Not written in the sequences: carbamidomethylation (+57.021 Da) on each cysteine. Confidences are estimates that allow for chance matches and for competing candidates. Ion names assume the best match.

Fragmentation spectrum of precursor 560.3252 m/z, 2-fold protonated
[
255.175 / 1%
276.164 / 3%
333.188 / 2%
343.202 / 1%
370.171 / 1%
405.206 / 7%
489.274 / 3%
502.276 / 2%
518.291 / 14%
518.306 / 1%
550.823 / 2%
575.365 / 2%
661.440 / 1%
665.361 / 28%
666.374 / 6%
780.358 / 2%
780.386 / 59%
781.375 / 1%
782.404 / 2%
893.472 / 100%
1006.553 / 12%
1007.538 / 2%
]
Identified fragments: y2 (276.164) | y5(2+) (333.188) | y3 (405.206) | y4 (518.291) | y5 (665.361) | y6 (780.386) | y7 (893.472) | y8 (1006.553)
Hits:
  ILIDFLETR | confident, 99%
Modified residues: none
Calculated mass: 1118.6336 Da
Intensity explained: 89%
Bond coverage: 7 of 8
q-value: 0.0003
Order not fixed by the main ion series: T8-R9

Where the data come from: Proteins were proteolysed with trypsin. Which instrument? timsTOF HT.